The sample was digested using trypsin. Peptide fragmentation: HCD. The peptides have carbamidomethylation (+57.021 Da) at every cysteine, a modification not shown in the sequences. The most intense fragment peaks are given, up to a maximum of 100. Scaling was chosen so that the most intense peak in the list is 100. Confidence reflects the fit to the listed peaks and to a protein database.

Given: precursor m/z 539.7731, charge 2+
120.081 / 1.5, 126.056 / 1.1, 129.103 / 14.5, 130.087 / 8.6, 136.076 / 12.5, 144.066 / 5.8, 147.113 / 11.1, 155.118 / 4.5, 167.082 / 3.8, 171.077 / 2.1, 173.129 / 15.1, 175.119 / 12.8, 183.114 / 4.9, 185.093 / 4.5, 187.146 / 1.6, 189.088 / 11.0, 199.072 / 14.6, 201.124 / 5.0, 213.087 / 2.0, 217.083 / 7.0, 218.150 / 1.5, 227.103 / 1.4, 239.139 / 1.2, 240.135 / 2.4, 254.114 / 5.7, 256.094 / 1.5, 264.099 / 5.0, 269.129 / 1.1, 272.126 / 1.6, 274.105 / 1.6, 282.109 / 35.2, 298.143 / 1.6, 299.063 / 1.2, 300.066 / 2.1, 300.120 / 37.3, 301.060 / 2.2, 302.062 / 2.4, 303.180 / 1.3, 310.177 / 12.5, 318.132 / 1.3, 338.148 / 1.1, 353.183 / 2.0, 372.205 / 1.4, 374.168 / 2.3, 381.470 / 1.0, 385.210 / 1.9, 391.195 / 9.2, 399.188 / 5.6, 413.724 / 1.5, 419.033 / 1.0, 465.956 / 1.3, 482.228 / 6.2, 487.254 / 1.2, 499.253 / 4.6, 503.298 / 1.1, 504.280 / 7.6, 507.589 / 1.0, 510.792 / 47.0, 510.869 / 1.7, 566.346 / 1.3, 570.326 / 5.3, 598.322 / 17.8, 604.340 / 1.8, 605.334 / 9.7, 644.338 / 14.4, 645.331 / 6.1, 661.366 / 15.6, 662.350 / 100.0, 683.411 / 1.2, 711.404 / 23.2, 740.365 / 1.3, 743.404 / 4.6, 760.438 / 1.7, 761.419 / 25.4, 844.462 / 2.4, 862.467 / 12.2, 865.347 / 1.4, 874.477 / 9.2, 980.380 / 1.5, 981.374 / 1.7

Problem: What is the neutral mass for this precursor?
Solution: That works out to 1077.532 Da: (m/z − 1.00728) × 2.

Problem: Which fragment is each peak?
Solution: {"175.119": "y1", "391.195": "y3", "504.280": "y4", "605.334": "y5", "662.350": "y6", "761.419": "y7", "862.467": "y8", "217.083": "b2", "318.132": "b3", "374.168": "y3-NH3", "487.254": "y4-NH3", "644.338": "y6-H2O", "743.404": "y7-H2O", "372.205": "y7-H2O^2+", "844.462": "y8-H2O", "199.072": "b2-H2O", "300.120": "b3-H2O", "399.188": "b4-H2O", "189.088": "a2", "173.129": "int. TV-CO", "183.114": "int. TV-H2O", "201.124": "int. TV"}

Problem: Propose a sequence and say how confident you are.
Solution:
1. DTTVGTLSQ(deam)R, probability 99%

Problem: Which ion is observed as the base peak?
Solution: The signal at m/z 662.350 corresponds to y6, namely the last 6 residues (GTLSQR), charge 1+.

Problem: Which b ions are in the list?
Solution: b2 and b3.

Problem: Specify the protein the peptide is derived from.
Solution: 26S proteasome non-ATPase regulatory subunit 7 (PSMD7, P51665), residues 181 to 190.

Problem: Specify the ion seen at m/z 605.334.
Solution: What appears at m/z 605.334 is y5, namely the last 5 residues (TLSQR), charge 1+.